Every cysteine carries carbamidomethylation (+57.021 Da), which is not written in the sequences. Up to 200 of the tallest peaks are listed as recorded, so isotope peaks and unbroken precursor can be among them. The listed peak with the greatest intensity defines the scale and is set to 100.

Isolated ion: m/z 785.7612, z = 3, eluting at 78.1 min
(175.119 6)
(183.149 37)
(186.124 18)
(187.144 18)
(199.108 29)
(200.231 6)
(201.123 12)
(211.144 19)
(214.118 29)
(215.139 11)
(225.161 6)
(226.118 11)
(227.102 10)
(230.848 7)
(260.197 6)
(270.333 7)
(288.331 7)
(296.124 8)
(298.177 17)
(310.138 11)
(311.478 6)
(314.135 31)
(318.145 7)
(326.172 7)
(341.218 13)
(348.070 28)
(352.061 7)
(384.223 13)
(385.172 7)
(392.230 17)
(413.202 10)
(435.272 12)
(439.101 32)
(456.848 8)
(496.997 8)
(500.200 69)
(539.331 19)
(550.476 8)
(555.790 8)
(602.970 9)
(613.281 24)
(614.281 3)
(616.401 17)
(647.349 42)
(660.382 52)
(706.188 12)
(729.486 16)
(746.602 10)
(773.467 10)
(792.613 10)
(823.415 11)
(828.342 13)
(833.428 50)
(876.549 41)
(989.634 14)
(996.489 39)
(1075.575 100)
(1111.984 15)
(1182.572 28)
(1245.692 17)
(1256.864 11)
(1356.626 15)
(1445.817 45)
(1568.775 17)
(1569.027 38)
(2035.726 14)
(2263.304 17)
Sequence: IPTDADPISPETELFIKDLLK 99%
Modified residues: none
Bonds covered: 10 of 20
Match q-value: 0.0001
Residues the ladder does not order: I1-P2, T3-D6, P7-I8, P10-E13, K17-D18, L20-K21
Marked peaks:
* 260.197 = y2
* 187.144 = y3++
* 616.401 = y5
* 729.486 = y6
* 876.549 = y7
* 989.634 = y8
* 1445.817 = y12
* 211.144 = b2
* 613.281 = b6
* 823.415 = b8
* 183.149 = a2
* 614.281 = b6 M+1

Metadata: This one is from Schistosoma mansoni. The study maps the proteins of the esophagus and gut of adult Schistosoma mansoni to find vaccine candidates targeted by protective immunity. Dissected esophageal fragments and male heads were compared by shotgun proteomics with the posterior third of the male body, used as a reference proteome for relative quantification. The sample: material: esophageal fragment; time: adult, 45 days after mouse infection. For digestion, trypsin was used.